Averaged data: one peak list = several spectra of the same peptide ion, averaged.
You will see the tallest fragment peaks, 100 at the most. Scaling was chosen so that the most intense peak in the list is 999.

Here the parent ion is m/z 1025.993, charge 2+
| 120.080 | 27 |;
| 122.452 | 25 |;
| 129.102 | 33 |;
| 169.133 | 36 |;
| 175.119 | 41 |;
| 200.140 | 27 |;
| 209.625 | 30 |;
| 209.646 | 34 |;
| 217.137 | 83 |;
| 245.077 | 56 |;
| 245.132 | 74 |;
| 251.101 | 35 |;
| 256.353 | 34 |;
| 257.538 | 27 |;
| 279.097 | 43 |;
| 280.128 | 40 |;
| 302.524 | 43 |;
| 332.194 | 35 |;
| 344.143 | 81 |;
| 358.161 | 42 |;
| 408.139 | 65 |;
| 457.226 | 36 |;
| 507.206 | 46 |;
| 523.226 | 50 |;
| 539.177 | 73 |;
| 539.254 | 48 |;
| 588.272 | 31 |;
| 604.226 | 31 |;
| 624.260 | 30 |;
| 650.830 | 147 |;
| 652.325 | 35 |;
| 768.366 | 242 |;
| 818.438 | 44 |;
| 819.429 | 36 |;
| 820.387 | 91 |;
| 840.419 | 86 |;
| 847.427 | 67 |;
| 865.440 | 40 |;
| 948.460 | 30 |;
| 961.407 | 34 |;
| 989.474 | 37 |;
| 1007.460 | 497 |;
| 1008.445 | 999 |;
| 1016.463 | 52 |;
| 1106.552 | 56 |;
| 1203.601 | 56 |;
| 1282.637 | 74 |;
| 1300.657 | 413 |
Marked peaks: {"332.194": "y3 +ANK", "820.387": "y7", "1106.552": "y10 +GTK", "1203.601": "y11 +P", "1300.657": "y12 +P", "650.830": "y12++", "245.132": "b2 +IM", "523.226": "b4 +YD", "129.102": "y1-H2O", "1282.637": "y12-H2O", "217.137": "a2", "344.143": "internal DEV", "408.139": "internal YDE", "507.206": "internal YDEV", "539.177": "internal MYDE", "120.080": "imm F"}
Putative peptide: IMYDEVPPGTKPFDEANK (prob. 90%)
Intensity explained: 33% | Cleavages seen: 7 of 17 | Protein's organism: Escherichia coli | Order not fixed by the main ion series: I1-M2, Y3-D4, E5-V6, G9-K11, P12-E15, A16-K18

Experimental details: The sample analysed here came from Escherichia coli. Frag. method: HCD.